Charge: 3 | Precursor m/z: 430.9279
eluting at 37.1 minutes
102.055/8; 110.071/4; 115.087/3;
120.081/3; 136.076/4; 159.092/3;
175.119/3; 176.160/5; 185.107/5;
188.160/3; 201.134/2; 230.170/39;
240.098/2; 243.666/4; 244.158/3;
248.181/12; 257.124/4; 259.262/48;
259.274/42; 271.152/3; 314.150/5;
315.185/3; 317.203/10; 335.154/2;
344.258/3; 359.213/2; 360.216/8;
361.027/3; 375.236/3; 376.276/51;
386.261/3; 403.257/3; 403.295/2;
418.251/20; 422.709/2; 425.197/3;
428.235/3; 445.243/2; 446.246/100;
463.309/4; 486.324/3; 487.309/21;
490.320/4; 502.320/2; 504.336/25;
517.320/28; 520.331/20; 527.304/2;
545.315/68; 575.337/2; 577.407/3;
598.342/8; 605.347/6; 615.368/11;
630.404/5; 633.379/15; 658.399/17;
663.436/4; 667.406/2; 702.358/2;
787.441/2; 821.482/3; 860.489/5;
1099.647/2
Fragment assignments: 376.28: y1 +K(tmt), 504.34: y2 +Q, 633.38: y3 +E, 317.20: b1 +(tmt)-S, 446.25: b2 +E, 545.32: b3 +V, 658.40: b4 +L, 787.44: b5 +E, 486.32: y2-H2O, 487.31: y2-NH3, 244.16: y2-NH3 2+, 615.37: y3-H2O, 428.24: b2-H2O, 527.30: b3-H2O, 418.25: a2, 517.32: a3, 630.40: a4, 102.06: E immonium, 230.17: tag ion
Top candidate: (tmt)-SEVLEQK(tmt), 99%
Formula: C51[13C]8H101N11[15N]2O18
Monoisotopic mass: 1289.7597 Da
Share of listed intensity explained: 62%
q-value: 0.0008
Protein: Foldase protein PrsA (prsA, P24327)
Organism: Bacillus subtilis
Order taken from the database: none

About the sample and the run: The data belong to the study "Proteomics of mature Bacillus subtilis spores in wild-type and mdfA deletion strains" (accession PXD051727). Taxonomy: Bacillus subtilis PY79. The proteins had been digested by trypsin. Data acquired on Orbitrap Fusion.